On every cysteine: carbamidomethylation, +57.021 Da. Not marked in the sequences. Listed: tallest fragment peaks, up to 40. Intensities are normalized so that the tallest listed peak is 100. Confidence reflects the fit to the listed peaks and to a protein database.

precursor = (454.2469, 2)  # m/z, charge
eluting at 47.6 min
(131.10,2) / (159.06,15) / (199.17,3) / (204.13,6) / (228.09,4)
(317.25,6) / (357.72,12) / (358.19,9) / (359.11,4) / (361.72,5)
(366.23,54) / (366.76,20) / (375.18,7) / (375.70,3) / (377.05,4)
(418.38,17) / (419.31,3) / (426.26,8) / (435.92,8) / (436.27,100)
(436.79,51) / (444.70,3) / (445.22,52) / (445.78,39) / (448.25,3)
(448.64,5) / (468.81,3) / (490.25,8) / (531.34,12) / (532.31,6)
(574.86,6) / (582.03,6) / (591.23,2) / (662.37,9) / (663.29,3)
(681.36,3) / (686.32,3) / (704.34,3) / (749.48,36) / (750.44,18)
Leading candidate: ASSMITIGK 0.99
Monoisotopic mass: 906.4845 Da; Error: -5.7 ppm; Bond coverage: 6 of 8; Source protein: Proteasome subunit beta (AB1Y20_004230, A0AB34J9D7); Protein positions: 193-201; Order taken from the database: A1-S2, G8-K9
Identified fragments:
(131.10,2) a2 / (159.06,15) b2 / (199.17,3) ? / (204.13,6) y2 / (228.09,4) b3-H2O
(317.25,6) y3 / (357.72,12) ? / (358.19,9) ? / (359.11,4) ? / (361.72,5) ?
(366.23,54) y7-H2O++ / (366.76,20) ? / (375.18,7) y7++ / (375.70,3) ? / (377.05,4) b4
(418.38,17) y4 / (419.31,3) y4 isotope / (426.26,8) ? / (435.92,8) ? / (436.27,100) ?
(436.79,51) ? / (444.70,3) ? / (445.22,52) parent-H2O++ / (445.78,39) ? / (448.25,3) ?
(448.64,5) ? / (468.81,3) ? / (490.25,8) b5 / (531.34,12) y5 / (532.31,6) y5 isotope
(574.86,6) ? / (582.03,6) ? / (591.23,2) b6 / (662.37,9) y6 / (663.29,3) y6 isotope
(681.36,3) ? / (686.32,3) b7-H2O / (704.34,3) b7 / (749.48,36) y7 / (750.44,18) y7 isotope

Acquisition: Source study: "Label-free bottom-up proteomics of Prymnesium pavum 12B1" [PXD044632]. Sample: Prymnesium parvum. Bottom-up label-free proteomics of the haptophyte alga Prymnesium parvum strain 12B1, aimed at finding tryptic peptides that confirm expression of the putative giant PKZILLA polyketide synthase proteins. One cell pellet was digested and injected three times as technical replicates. Digest: trypsin. Mass spectrometer: Orbitrap Fusion. Fragmentation method: CID. Fragments were measured at unit resolution, so match them within 0.5 m/z.